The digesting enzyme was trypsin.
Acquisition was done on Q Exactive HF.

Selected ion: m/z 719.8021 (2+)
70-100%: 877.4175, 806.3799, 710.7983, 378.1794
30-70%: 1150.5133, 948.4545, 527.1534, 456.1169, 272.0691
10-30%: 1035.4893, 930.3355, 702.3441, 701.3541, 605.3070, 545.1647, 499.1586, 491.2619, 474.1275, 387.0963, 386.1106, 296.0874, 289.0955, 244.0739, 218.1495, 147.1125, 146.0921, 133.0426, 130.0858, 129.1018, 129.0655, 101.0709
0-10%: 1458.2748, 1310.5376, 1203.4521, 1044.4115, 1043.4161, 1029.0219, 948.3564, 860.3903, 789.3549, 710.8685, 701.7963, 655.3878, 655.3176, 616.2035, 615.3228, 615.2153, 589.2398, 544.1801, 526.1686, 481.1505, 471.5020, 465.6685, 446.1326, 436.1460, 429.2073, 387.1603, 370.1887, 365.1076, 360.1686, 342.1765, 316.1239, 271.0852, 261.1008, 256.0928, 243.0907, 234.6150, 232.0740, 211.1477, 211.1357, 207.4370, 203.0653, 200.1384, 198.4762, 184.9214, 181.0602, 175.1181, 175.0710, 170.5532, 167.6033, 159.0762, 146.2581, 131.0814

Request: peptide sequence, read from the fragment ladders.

Precursor neutral mass is 1437.590 Da (m/z 719.8021, charge state 2+).

Start at 19.018 (water plus a proton) and follow the y series from the C-terminus:
y1 147.1125: +128.0947 = K
y2 218.1495: +71.0370 = A
y3 378.1794: +160.0299 = C(+57.02)
y4 491.2619: +113.0825 = L/I
y5 605.3070: +114.0451 = N
y7 806.3799: +201.0729 = a gap (could be N + S, in either order)
y8 877.4175: +71.0376 = A
y9 948.4545: +71.0370 = A
y10 1035.4893: +87.0348 = S
y11 1150.5133: +115.0240 = D
y12 1310.5376: +160.0243 = C(+57.02)
From the last y ion to the whole peptide (MH+): 128.06 = Q

From these steps alone: QC[Carbamidomethyl]DSAA[201.0729 Da]NLC[Carbamidomethyl]AK. Leu and Ile weigh the same, so both are written L.

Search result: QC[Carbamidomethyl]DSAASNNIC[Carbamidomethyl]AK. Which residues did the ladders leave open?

201.0729: SN, 201.075 by calculation
Total: 1437.598 Da calculated, 1437.590 Da from the precursor.

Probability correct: 90%
Fragment annotation:
a1	101.0709
y1-18	129.1018
y1-17	130.0858
internal-SA-28	131.0814
imm. C(cam)	133.0426
y1	147.1125
internal-SA	159.0762
internal-DS-28	175.0710
y2-18	200.1384
internal-DS	203.0653
y2	218.1495
internal-C[Carbamidomethyl]A	232.0740
a2	261.1008
b2-18	271.0852
b2-17	272.0691
b2	289.0955
internal-SNN	316.1239
internal-NNI	342.1765
y3-18	360.1686
y3	378.1794
b3-18	386.1106
b3-17	387.0963
internal-ASNN	387.1603
internal-SNNI	429.2073
b4-17	474.1275
y4	491.2619
b5-18	544.1801
b5-17	545.1647
y5	605.3070
b6-18	615.2153
b6-17	616.2035
prec-18^2	710.7983
y7-17	789.3549
y7	806.3799
y8-17	860.3903
y8	877.4175
b9-18	930.3355
y9	948.4545
y10	1035.4893
b10-18	1043.4161
b10-17	1044.4115
y11	1150.5133
b11-18	1203.4521
y12	1310.5376